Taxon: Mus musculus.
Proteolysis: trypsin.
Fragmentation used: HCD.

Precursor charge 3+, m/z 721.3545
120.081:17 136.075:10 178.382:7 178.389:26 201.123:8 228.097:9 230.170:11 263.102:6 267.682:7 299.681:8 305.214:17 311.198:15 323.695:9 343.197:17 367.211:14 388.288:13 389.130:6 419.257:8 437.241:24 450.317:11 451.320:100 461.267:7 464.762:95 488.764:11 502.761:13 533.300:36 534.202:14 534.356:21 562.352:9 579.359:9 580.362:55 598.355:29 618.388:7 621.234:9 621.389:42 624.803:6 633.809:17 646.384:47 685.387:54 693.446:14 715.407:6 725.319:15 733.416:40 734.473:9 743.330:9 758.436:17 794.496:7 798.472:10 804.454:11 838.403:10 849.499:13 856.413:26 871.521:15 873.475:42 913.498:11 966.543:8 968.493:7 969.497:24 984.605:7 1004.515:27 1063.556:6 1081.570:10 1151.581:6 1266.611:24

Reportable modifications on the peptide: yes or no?
Yes. Modification list: a TMTpro tag on the N-terminus, phosphorylation on S6, oxidation on M12 and a TMTpro tag on K13.

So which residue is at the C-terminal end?
Lysine, i.e. K.

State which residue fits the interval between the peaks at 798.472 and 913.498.
The gap equals 115.026 and corresponds to aspartate (D), which has a residue mass of 115.027.

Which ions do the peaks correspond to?
120.081 → imm(F)
201.123 → int LS
263.102 → int FD
267.682 → y2-CH4SO++
299.681 → y2++
305.214 → intact tag
311.198 → y3-CH4SO++
343.197 → y3++
419.257 → b1+
451.320 → y1+
533.300 → b2+
534.356 → y2-CH4SO+
598.355 → y2+
618.388 → a3+
621.389 → y3-CH4SO+
646.384 → b3+
685.387 → y3+
715.407 → b4-H2O+
733.416 → b4+
734.473 → y4-CH4SO+
798.472 → y4+
804.454 → b5+
849.499 → y5-CH4SO+
873.475 → b6-H3PO4+
913.498 → y5+
1004.515 → b7-H3PO4+
1151.581 → b8-H3PO4+
1266.611 → b9-H3PO4+

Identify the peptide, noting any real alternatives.
[+304.2071]-NNLSAS[+79.9663]MFDLSM[+15.9949]K[+304.2071] (0.99)

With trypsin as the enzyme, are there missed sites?
No.

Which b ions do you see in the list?
b1, b2, b3, b4 and b5.

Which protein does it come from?
Rab11 family-interacting protein 5 (Rab11fip5, Q8R361), residues 171 to 183.